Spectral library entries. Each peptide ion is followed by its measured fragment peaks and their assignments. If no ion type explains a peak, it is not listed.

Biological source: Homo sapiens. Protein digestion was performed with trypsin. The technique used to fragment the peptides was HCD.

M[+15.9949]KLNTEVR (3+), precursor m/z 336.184
158.093 : 7 [y1-NH3]
175.120 : 45 [y1]
193.115 : 4 [y3-H2O^2]
212.140 : 4 [b2-CH4SO]
257.162 : 6 [y2-NH3]
274.189 : 100 [y2]
276.140 : 6 [b2]
314.852 : 3 [prec-CH4SO^3]
329.184 : 3 [internal LNT]
385.221 : 31 [y3-H2O]
389.224 : 4 [b3]
403.232 : 37 [y3]
439.267 : 5 [b4-CH4SO]
503.267 : 5 [b4]
504.280 : 13 [y4]
600.311 : 3 [y5-H2O]
601.303 : 4 [y5-NH3]
618.325 : 6 [y5]
731.406 : 3 [y6]
Confidence: secure, 98%

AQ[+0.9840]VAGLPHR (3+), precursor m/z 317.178
110.071 : 3 [H immonium]
129.066 : 1 [internal AG]
143.118 : 26 [internal VA-CO]
156.592 : 2 [y2^2]
157.108 : 1 [y1-H2O]
158.092 : 3 [y1-NH3]
171.113 : 17 [internal VA]
173.092 : 46 [a2]
175.119 : 32 [y1]
183.077 : 2 [b2-H2O]
184.060 : 1 [b2-NH3]
201.087 : 27 [b2]
205.119 : 23 [y3^2]
207.124 : 3 [internal PH-CO]
228.134 : 23 [internal VAG]
235.118 : 14 [internal PH]
242.149 : 3 [internal AGL]
261.660 : 2 [y4^2]
282.144 : 7 [b3-H2O]
290.171 : 3 [y5^2]
294.169 : 1 [y2-H2O]
295.150 : 2 [y2-NH3]
300.155 : 1 [b3]
312.177 : 10 [y2]
325.690 : 5 [y6^2]
391.218 : 4 [y3-H2O]
392.203 : 9 [y3-NH3]
409.230 : 100 [y3]
522.313 : 4 [y4]
562.313 : 2 [y5-NH3]
579.335 : 47 [y5]
633.345 : 1 [y6-NH3]
650.372 : 31 [y6]
Confidence: secure, 99%

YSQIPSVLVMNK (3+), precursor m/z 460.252
129.103 : 26 [y1-H2O]
136.077 : 58 [Y immonium]
147.114 : 15 [y1]
167.083 : 9 [internal PS-H2O]
185.093 : 8 [internal PS]
185.166 : 31 [internal VL-CO]
203.122 : 7 [internal VM-CO]
213.161 : 24 [internal VL]
214.158 : 7 [internal QI-CO]
216.099 : 31 [internal SQ]
223.109 : 11 [a2]
231.118 : 7 [internal VM]
242.152 : 7 [internal QI]
243.147 : 7 [y2-H2O]
244.131 : 16 [y2-NH3]
246.093 : 11 [internal MN]
246.137 : 5 [y4^2]
251.104 : 8 [b2]
261.157 : 65 [y2]
266.152 : 8 [internal PSV-H2O]
284.162 : 9 [internal PSV]
302.679 : 10 [y5^2]
329.184 : 11 [internal SQI]
345.162 : 6 [internal VMN]
361.154 : 28 [b3-H2O]
375.173 : 8 [y3-NH3]
379.163 : 68 [b3]
392.199 : 100 [y3]
397.248 : 9 [internal IPSV]
444.258 : 10 [y8^2]
464.255 : 23 [a4]
491.268 : 98 [y4]
492.251 : 73 [b4]
589.305 : 5 [b5]
604.354 : 95 [y5]
658.324 : 17 [b6-H2O]
676.334 : 15 [b6]
703.420 : 16 [y6]
757.392 : 13 [b7-H2O]
758.385 : 10 [b7-NH3]
775.402 : 17 [b7]
790.453 : 17 [y7]
869.502 : 12 [y8-H2O]
887.501 : 11 [y8]
Confidence: secure, 99%